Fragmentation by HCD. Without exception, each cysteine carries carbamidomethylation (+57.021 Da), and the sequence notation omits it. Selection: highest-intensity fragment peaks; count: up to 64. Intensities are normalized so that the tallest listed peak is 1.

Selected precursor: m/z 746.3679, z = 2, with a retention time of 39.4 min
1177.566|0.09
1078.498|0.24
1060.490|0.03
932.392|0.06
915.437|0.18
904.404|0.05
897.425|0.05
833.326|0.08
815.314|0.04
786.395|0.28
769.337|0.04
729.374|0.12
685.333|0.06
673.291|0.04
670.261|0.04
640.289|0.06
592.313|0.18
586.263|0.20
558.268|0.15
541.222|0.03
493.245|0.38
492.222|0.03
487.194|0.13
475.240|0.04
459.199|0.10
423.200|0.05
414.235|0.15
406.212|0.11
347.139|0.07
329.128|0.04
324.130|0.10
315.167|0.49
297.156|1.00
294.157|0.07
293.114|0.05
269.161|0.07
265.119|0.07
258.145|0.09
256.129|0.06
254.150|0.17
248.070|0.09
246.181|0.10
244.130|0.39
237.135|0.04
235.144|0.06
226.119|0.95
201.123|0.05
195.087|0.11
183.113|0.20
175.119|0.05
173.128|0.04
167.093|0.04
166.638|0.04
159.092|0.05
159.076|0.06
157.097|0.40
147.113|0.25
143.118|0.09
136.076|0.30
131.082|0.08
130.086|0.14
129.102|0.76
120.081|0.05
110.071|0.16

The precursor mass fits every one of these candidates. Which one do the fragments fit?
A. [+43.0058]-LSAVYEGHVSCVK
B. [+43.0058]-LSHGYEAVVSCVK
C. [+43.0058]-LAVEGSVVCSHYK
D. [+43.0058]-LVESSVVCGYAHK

A.

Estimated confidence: 0.99
Explained peaks: [(110.071, "imm(H)"), (129.102, "a1"), (130.086, "y1-NH3"), (131.082, "int SA-CO"), (136.076, "imm(Y)"), (147.113, "y1"), (157.097, "b1"), (159.076, "int SA"), (167.093, "int GH-CO"), (195.087, "int GH"), (226.119, "b2-H2O"), (237.135, "int HV"), (244.130, "b2"), (246.181, "y2"), (248.070, "int SC"), (258.145, "int SAV"), (265.119, "int YE-CO"), (293.114, "int YE"), (294.157, "int GHV"), (297.156, "b3-H2O"), (315.167, "b3"), (324.130, "int EGH"), (329.128, "int VSC-H2O"), (347.139, "int VSC"), (406.212, "y3"), (414.235, "b4"), (423.200, "int EGHV"), (487.194, "int YEGH"), (493.245, "y4"), (592.313, "y5"), (729.374, "y6"), (786.395, "y7"), (897.425, "y8-H2O"), (915.437, "y8"), (1060.490, "y9-H2O"), (1078.498, "y9"), (1177.566, "y10")]